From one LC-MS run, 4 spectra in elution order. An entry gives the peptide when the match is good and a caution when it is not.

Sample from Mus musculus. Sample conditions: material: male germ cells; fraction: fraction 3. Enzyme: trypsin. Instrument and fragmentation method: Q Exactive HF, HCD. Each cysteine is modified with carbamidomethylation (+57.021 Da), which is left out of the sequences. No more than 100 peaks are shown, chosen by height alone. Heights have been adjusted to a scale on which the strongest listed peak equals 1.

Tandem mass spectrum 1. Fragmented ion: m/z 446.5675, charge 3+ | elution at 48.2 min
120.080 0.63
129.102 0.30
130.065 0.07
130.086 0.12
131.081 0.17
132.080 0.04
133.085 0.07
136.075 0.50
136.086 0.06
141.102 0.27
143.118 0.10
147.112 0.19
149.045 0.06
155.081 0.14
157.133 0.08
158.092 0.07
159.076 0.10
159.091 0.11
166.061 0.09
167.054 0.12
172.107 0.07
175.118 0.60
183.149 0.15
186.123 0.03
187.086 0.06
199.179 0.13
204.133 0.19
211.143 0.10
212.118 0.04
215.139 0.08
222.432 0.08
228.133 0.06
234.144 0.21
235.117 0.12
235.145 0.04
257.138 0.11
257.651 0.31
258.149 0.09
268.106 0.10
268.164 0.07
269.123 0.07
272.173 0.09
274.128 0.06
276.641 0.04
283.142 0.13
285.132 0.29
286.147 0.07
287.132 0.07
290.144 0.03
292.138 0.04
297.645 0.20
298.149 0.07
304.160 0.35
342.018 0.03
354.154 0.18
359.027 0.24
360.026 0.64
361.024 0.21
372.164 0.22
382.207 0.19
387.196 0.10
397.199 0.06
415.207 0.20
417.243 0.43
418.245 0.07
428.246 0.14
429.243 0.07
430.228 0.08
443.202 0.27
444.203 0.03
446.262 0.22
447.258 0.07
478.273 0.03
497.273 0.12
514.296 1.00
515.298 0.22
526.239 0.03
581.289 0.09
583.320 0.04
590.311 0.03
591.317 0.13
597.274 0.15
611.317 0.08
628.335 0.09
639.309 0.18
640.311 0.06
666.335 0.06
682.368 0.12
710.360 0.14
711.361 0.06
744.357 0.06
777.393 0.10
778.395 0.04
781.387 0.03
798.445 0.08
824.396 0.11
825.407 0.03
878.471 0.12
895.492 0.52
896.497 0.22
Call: ASFHPGLNPLER (high)
Modifications: none
Elemental formula: C60H92N18O17
Backbone bonds with an ion: 9 of 11
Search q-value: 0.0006
Protein: Arginine-glutamic acid dipeptide repeats protein (Rere, Q80TZ9)
Observed mass: 1336.681 Da
Peak assignments:
- y(1), 175.118
- y(2), 304.160
- y(3), 417.243
- y(4), 514.296
- y(4)²⁺, 257.651
- y(5), 628.335
- y(7), 798.445
- y(8), 895.492
- y(10)²⁺, 590.311
- b(2), 159.076
- b(4), 443.202
- b(6), 597.274
- b(7), 710.360
- b(8), 824.396
- y(1)-NH3, 158.092
- y(2)-H2O, 286.147
- y(2)-NH3, 287.132
- y(4)-NH3, 497.273
- y(5)-NH3, 611.317
- y(8)-NH3, 878.471
- a(2), 131.081
- a(4), 415.207
- a(7), 682.368
- PGL internal, 268.164
- HPG internal, 292.138
- SFH-H2O internal, 354.154
- SFH internal, 372.164
- PGLN internal, 382.207
- imm. F, 120.080
- y(3) 13C, 418.245
- b(4) 13C, 444.203
- y(4) 13C, 515.298
- b(7) 13C, 711.361
- y(8) 13C, 896.497

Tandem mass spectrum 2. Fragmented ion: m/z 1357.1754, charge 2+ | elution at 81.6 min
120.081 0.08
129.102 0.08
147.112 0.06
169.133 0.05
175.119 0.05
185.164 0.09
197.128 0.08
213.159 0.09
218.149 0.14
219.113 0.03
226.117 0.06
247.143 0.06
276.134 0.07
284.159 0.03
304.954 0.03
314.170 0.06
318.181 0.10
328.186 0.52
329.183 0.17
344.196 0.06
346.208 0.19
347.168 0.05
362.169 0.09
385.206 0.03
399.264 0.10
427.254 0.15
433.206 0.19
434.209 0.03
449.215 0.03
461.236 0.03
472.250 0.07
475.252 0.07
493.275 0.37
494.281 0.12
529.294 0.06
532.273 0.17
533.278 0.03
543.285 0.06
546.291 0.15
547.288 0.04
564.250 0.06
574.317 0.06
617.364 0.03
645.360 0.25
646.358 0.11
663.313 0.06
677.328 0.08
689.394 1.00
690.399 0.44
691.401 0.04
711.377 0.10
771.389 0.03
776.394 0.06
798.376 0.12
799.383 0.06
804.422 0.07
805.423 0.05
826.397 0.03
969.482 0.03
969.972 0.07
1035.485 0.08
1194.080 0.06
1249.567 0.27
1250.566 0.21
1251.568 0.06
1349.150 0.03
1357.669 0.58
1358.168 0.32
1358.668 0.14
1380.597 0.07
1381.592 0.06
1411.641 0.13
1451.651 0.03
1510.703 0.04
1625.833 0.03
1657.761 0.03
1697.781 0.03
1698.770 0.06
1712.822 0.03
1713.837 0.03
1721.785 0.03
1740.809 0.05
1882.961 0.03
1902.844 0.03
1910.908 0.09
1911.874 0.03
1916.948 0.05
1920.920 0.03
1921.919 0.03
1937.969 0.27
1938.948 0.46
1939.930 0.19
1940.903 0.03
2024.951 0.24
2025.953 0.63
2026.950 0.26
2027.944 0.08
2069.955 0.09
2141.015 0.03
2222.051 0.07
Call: VIDVFAMPQSGTGVSVEAVDPVFQAK + a sodium ion in place of a proton (+21.982 Da) (site open) (fairly high)
Protein: 26S proteasome non-ATPase regulatory subunit 14 (Psmd14, O35593)
Observed mass: 2712.336 Da
Peak assignments:
- y(1), 147.112
- y(2), 218.149
- y(3), 346.208
- y(4), 493.275
- y(6), 689.394
- y(7), 804.422
- y(16), 1625.833
- y(17), 1712.822
- y(19), 1937.969
- y(19)²⁺, 969.482
- b(2), 213.159
- b(3), 328.186
- b(4), 427.254
- b(5), 574.317
- b(6), 645.360
- b(7), 776.394
- b(20), 2024.951
- y(1)-H2O, 129.102
- y(3)-NH3, 329.183
- y(19)-NH3, 1920.920
- b(17)-H2O, 1721.785
- a(2), 185.164
- a(6), 617.364
- PV-CO internal, 169.133
- PV internal, 197.128
- FA internal, 219.113
- PQ internal, 226.117
- VF internal, 247.143
- FQ internal, 276.134
- VFA internal, 318.181
- PVF internal, 344.196
- FQA internal, 347.168
- DVF internal, 362.169
- DVFA internal, 433.206
- PVFQ internal, 472.250
- IDVF internal, 475.252
- imm. F, 120.081
- DVFA internal 13C, 434.209
- y(4) 13C, 494.281
- b(6) 13C, 646.358
- y(6) 13C, 690.399
- y(6) 13C2, 691.401
- y(7) 13C, 805.423
- y(17) 13C, 1713.837
- y(19)-NH3 13C, 1921.919

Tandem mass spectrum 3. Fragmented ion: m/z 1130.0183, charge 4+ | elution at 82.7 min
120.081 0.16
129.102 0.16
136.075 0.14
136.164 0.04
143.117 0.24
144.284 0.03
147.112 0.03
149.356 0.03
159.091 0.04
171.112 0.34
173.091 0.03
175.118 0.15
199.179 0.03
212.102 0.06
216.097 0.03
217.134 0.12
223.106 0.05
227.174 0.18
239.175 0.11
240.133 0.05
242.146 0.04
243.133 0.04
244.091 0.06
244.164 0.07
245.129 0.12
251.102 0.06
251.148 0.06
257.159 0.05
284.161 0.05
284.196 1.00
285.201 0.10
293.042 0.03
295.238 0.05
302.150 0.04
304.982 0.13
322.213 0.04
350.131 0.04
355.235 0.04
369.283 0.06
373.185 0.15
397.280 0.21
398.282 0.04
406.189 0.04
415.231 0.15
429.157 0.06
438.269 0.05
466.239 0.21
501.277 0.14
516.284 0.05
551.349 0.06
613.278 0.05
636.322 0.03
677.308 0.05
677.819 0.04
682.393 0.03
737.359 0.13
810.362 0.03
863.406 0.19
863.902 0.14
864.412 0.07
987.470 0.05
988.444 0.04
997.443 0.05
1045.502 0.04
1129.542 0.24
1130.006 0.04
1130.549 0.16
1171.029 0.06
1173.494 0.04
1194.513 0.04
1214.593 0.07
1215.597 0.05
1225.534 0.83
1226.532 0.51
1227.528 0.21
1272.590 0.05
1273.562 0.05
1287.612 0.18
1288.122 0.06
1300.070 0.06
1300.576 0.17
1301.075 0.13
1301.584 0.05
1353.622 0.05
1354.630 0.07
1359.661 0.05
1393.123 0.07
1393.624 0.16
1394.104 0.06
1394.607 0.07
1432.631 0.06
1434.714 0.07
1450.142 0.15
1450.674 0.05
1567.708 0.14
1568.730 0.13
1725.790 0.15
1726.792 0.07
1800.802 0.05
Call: GILLMTASENEDNDILWCVNHDTFPFQKPMMETQMTTR with an M+3 precursor (medium); else GILLMTASENEDNDILWCVN[+0.9840]HDTFPFQKPMMETQMTTR with an M+2 precursor (very low)
The 1 Da shift has two readings: isotope or deamidation.
Protein: Nuclear pore complex protein Nup155 (Nup155, Q99P88)
Observed mass: 4516.044 Da (M+3 peak)
Peak assignments (best match):
- y(1), 175.118
- y(5), 636.322
- y(6), 737.359
- y(8), 997.443
- y(10), 1225.534
- y(10)²⁺, 613.278
- y(11), 1353.622
- y(11)²⁺, 677.308
- y(14), 1725.790
- y(14)²⁺, 863.406
- y(16)²⁺, 987.470
- y(21)²⁺, 1300.070
- y(22)²⁺, 1393.123
- b(2), 171.112
- b(3), 284.196
- b(4), 397.280
- b(7)-H2O, 682.393
- a(2), 143.117
- a(4), 369.283
- TA internal, 173.091
- IL-CO internal, 199.179
- EN-CO internal, 216.097
- LM-CO internal, 217.134
- IL internal, 227.174
- EN internal, 244.091
- LM internal, 245.129
- QK internal, 257.159
- PFQ internal, 373.185
- PFQK internal, 501.277
- imm. F, 120.081
- imm. W, 159.091
- b(3) 13C, 285.201
- b(4) 13C, 398.282
- y(14)²⁺ 13C, 863.902
- y(10) 13C, 1226.532
- y(10) 13C2, 1227.528
- y(21)²⁺ 13C, 1300.576
- y(21)²⁺ 13C2, 1301.075
- y(21)²⁺ 13C3, 1301.584
- y(11) 13C, 1354.630
- y(22)²⁺ 13C, 1393.624
- y(14) 13C, 1726.792

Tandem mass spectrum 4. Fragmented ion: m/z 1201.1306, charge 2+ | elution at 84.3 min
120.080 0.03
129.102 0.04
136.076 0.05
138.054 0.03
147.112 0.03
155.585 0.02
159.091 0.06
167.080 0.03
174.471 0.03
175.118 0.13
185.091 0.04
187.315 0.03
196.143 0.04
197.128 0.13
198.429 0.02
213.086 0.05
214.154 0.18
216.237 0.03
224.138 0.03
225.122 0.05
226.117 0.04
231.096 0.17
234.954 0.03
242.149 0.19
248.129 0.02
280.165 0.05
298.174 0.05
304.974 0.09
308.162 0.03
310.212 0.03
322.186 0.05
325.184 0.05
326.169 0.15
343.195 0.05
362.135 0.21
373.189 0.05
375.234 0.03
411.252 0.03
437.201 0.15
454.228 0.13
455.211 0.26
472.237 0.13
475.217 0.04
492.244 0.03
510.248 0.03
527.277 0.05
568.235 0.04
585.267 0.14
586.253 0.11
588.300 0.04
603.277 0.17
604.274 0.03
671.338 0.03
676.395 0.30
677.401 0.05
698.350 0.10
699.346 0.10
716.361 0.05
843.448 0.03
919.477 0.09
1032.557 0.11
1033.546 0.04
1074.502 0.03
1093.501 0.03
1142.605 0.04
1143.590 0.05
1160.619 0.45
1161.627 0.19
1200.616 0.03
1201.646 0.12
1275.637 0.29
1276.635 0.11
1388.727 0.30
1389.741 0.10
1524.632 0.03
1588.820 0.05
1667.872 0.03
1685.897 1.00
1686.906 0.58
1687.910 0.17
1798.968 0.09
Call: QLTEMLPSILN[+0.9840]QLGADSLTSLR (high)
Modifications: deamidation on N11
Elemental formula: C103H177N27O36S
Backbone bonds with an ion: 13 of 21
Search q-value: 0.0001
Protein: Transcription factor BTF3 (Btf3, Q64152)
Observed mass: 2400.247 Da
Peak assignments:
- y(1), 175.118
- y(3), 375.234
- y(6), 676.395
- y(9), 919.477
- y(10), 1032.557
- y(11), 1160.619
- y(12), 1275.637
- y(13), 1388.727
- y(16), 1685.897
- y(16)²⁺, 843.448
- y(17), 1798.968
- b(2), 242.149
- b(3), 343.195
- b(4), 472.237
- b(5), 603.277
- b(6), 716.361
- y(11)-H2O, 1142.605
- y(11)-NH3, 1143.590
- y(16)-H2O, 1667.872
- b(2)-H2O, 224.138
- b(2)-NH3, 225.122
- b(3)-H2O, 325.184
- b(3)-NH3, 326.169
- b(4)-H2O, 454.228
- b(4)-NH3, 455.211
- b(5)-H2O, 585.267
- b(5)-NH3, 586.253
- b(6)-H2O, 698.350
- a(2), 214.154
- PS-H2O internal, 167.080
- PS internal, 185.091
- TE-H2O internal, 213.086
- TE internal, 231.096
- LPS-H2O internal, 280.165
- LPS internal, 298.174
- TEM internal, 362.135
- LTEM internal, 475.217
- y(6) 13C, 677.401
- y(11) 13C, 1161.627
- y(12) 13C, 1276.635
- y(13) 13C, 1389.741
- y(16) 13C, 1686.906
- y(16) 13C2, 1687.910